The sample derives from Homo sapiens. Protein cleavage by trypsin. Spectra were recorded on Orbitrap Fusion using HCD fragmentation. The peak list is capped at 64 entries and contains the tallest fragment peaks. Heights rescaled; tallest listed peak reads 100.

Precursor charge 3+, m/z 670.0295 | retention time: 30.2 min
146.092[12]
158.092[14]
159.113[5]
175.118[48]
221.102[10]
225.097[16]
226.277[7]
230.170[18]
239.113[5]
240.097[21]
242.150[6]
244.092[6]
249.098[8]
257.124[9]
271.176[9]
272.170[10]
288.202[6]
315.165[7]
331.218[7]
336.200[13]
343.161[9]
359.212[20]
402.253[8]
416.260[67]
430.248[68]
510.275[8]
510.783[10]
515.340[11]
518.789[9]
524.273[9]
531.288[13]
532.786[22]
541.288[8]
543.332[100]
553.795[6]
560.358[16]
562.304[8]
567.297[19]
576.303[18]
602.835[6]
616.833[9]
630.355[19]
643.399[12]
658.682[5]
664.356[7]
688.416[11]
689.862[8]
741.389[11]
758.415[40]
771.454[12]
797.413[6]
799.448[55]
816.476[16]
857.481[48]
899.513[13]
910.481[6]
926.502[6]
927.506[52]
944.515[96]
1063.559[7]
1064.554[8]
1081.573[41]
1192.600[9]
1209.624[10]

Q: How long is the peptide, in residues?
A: It has 15 residues.

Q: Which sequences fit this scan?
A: [TMT6plex]-EALQQQHSVQVDQLR
Estimated confidence: 0.99

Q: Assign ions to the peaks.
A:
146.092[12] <?>
158.092[14] <y1-NH3>
159.113[5] <?>
175.118[48] <y1>
221.102[10] <?>
225.097[16] <internal HS>
226.277[7] <?>
230.170[18] <cleaved tag>
239.113[5] <?>
240.097[21] <?>
242.150[6] <internal LQ>
244.092[6] <internal DQ>
249.098[8] <?>
257.124[9] <internal QQ>
271.176[9] <y2-NH3>
272.170[10] <?>
288.202[6] <y2>
315.165[7] <internal SVQ>
331.218[7] <a1>
336.200[13] <?>
343.161[9] <internal QVD>
359.212[20] <b1>
402.253[8] <a2>
416.260[67] <y3>
430.248[68] <b2>
510.275[8] <?>
510.783[10] <?>
515.340[11] <a3>
518.789[9] <?>
524.273[9] <b7-NH3++>
531.288[13] <y4>
532.786[22] <b7++>
541.288[8] <y9++>
543.332[100] <b3>
553.795[6] <?>
560.358[16] <?>
562.304[8] <?>
567.297[19] <b8-H2O++>
576.303[18] <b8++>
602.835[6] <?>
616.833[9] <b9-H2O++>
630.355[19] <y5>
643.399[12] <?>
658.682[5] <?>
664.356[7] <p-NH3+++>
688.416[11] <?>
689.862[8] <b10++>
741.389[11] <y6-NH3>
758.415[40] <y6>
771.454[12] <a5>
797.413[6] <?>
799.448[55] <b5>
816.476[16] <?>
857.481[48] <y7>
899.513[13] <a6>
910.481[6] <b6-NH3>
926.502[6] <y8-H2O>
927.506[52] <b6>
944.515[96] <y8>
1063.559[7] <y9-H2O>
1064.554[8] <y9-H2O iso1>
1081.573[41] <y9>
1192.600[9] <y10-NH3>
1209.624[10] <y10>

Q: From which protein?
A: NF-kappa-B essential modulator (IKBKG, Q9Y6K9), residues 189 to 203.

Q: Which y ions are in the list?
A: y1, y2, y3, y4, y5, y6, y7, y8, y9 and y10.